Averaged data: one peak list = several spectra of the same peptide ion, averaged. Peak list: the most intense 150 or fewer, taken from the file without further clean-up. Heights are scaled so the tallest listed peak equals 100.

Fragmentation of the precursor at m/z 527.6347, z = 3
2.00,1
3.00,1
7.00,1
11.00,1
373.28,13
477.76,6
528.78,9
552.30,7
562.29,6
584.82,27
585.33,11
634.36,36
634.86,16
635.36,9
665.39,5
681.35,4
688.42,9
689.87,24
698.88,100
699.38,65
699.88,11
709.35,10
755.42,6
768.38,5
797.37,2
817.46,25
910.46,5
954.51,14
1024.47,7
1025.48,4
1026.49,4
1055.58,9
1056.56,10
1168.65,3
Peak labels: 373.28 y3, 688.42 y6, 817.46 y7, 954.51 y8, 477.76 y8²⁺, 1168.65 y10, 584.82 y10²⁺, 634.36 y11²⁺, 698.88 y12²⁺, 755.42 y13²⁺, 689.87 y12-H2O²⁺, 585.33 y10²⁺+i, 634.86 y11²⁺+i, 635.36 y11²⁺+2i, 699.38 y12²⁺+i, 699.88 y12²⁺+2i
Sequence: AIEVLTHEVTDLLK 99%
Chemical formula: C71H121N17O23
Theoretical neutral mass: 1579.8821 Da
Stretches of unproven order: L5-T6, V9-D11, L12-K14

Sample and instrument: Sample source (organism): Zea mays. Dissociation method: CID.